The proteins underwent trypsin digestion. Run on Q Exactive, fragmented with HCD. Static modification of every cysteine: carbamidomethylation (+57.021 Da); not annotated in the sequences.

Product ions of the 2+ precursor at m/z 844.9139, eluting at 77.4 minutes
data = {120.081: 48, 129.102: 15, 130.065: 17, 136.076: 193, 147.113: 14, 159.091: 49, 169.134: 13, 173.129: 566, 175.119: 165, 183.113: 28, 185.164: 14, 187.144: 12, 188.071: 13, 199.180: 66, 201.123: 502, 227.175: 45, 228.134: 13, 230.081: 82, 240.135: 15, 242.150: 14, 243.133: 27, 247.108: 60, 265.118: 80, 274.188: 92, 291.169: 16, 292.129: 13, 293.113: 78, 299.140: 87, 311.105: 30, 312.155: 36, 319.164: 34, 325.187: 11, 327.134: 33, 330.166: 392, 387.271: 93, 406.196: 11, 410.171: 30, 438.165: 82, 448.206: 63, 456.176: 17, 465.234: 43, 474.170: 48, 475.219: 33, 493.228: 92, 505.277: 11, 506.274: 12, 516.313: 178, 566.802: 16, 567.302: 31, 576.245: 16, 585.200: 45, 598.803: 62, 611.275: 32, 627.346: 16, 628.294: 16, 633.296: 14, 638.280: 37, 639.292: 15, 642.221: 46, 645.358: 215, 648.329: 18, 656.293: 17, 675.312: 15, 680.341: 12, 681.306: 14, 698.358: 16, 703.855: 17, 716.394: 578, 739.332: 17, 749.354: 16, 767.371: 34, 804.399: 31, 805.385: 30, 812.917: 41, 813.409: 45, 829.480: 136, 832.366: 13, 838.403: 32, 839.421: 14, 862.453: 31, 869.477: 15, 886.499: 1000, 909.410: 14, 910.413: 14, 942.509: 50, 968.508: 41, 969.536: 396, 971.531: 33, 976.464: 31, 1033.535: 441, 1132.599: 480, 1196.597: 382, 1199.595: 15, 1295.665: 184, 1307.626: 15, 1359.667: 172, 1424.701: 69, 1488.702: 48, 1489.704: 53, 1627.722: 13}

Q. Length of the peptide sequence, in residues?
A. The peptide has 14 residues.

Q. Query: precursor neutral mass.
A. M = (m/z − 1.00728) × 2 = 1687.813 Da.

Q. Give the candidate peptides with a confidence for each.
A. SLEYYM(ox)GLAEELVR (99%)

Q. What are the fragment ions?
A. 175.119 = y1, 274.188 = y2, 387.271 = y3, 516.313 = y4, 645.358 = y5, 716.394 = y6, 829.480 = y7, 886.499 = y8, 1033.535 = y9, 1196.597 = y10, 598.803 = y10 2+, 1359.667 = y11, 680.341 = y11 2+, 1488.702 = y12, 201.123 = b2, 330.166 = b3, 493.228 = b4, 656.293 = b5, 627.346 = y5-H2O, 869.477 = y8-NH3, 969.536 = y9-CH4SO, 1132.599 = y10-CH4SO, 566.802 = y10-CH4SO 2+, 1295.665 = y11-CH4SO, 1424.701 = y12-CH4SO, 183.113 = b2-H2O, 312.155 = b3-H2O, 475.219 = b4-H2O, 638.280 = b5-H2O, 739.332 = b6-CH4SO, 173.129 = a2, 465.234 = a4, 628.294 = a5, 812.917 = prec-CH4SO 2+, 242.150 = int. GLA, 243.133 = int. LE, 265.118 = int. EY-CO, 293.113 = int. EY, 299.140 = int. YY-CO, 311.105 = int. YM(ox), 327.134 = int. YY, 406.196 = int. LEY, 438.165 = int. EYY-H2O, 456.176 = int. EYY, 474.170 = int. YYM(ox), 136.076 = imm Y, 1489.704 = y12 M+1

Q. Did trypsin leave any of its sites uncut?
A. No, none.

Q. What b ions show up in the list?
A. b2, b3, b4 and b5.

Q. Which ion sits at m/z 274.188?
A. Peak at m/z 274.188, assigned y2: the last 2 residues (VR), charge 1+.

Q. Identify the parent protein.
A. Pyruvate carboxylase, mitochondrial (Pc, Q05920), residues 719 to 732; the same sequence is also encoded elsewhere (other genes: 1).